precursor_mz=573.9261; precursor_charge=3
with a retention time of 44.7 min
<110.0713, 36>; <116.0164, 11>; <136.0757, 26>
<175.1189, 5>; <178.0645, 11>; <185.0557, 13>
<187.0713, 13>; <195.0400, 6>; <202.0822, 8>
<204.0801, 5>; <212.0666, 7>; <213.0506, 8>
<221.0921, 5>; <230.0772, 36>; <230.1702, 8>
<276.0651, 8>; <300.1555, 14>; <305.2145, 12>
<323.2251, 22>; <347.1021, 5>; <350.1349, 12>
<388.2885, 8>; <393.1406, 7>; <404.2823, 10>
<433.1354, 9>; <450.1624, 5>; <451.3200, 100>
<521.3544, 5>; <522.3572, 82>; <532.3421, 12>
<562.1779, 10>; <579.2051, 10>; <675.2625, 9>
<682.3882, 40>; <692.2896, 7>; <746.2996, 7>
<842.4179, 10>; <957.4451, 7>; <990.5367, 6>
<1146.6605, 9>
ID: DNYGELADC(+57.02)C(+57.02)AK(+304.21) (high, 99%)
PTMs: carbamidomethylation on C9, carbamidomethylation on C10 and a TMTpro tag on K12
Precursor mass error: +0.0 ppm
Matched intensity: 73%
Bond coverage: 10 of 11
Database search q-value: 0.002
Source protein: Albumin (Alb, P02770)
Location: 106-117
Taxon: Rattus norvegicus
Measured neutral mass: 1718.756 Da
Ion assignments: immonium Y at 136.0757, internal-GE at 187.0713, a2 at 202.0822, b2-H2O at 212.0666, b2-NH3 at 213.0506, internal-YG at 221.0921, b2 at 230.0772, internal-DC(+57.02) at 276.0651, internal-GEL at 300.1555, whole tag at 305.2145, internal-ADC(+57.02) at 347.1021, internal-YGE at 350.1349, b3 at 393.1406, b4-NH3 at 433.1354, b4 at 450.1624, y1 at 451.3200, y2 at 522.3572, b5-NH3 at 562.1779, b5 at 579.2051, b6-NH3 at 675.2625, y3 at 682.3882, b6 at 692.2896, b7-NH3 at 746.2996, y4 at 842.4179, y5 at 957.4451

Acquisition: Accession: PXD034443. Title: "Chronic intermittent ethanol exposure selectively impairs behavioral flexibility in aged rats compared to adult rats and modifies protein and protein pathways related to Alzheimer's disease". Derived from Rattus norvegicus. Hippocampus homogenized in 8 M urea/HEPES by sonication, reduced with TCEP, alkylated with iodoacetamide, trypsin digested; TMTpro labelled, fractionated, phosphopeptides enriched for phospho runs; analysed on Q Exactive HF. Recorded for this sample: material: hippocampus; time: aged (70 weeks old at start); tmt mix: ethanol gavage and water gavage rats; fraction: 3. Protease used: trypsin. Acquisition instrument: Q Exactive HF.